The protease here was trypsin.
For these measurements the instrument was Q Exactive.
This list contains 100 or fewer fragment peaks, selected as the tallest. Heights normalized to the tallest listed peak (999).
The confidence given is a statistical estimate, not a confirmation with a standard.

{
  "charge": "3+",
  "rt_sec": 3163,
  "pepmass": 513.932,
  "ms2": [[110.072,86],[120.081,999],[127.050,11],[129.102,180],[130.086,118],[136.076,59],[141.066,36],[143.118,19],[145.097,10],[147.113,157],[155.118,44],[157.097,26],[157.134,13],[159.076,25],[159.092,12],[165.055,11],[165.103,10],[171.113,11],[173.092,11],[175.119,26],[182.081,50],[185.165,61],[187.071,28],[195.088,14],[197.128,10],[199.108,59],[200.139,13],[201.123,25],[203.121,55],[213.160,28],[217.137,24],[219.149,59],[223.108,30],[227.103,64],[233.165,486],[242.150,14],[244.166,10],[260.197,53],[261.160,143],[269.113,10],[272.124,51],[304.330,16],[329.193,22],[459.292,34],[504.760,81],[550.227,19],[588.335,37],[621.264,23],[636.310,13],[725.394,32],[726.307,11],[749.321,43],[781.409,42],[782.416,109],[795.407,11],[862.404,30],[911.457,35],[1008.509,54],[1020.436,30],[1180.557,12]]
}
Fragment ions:
- y1 +K, 147.113
- y2 +I, 260.197
- y4 +AQ, 459.292
- y5 +E, 588.335
- y6 +H, 725.394
- y7 +G, 782.416
- y8 +E, 911.457
- y9 +P, 1008.509
- y9 2+, 504.760
- y11 +GD, 1180.557
- b2 +FL, 261.160
- y1-H2O, 129.102
- y1-NH3, 130.086
- a2, 233.165
- int(VG), 157.097
- int(EG-CO), 159.076
- int(LV-CO), 185.165
- int(EG), 187.071
- int(GH), 195.088
- int(PE-CO), 199.108
- int(LV), 213.160
- int(PE), 227.103
- int(QI), 242.150
- int(VGD), 272.124
- int(PEGHE), 550.227
- int(PEGHEA), 621.264
- immonium H, 110.072
- immonium F, 120.081
Sequences that fit: {"FLVGDPEGHEAQIK": "99%"}
Modifications: none | Calculated mass: 1538.7729 Da | Bond coverage: 10 of 13 | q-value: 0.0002 | Precursor neutral mass: 1538.774 Da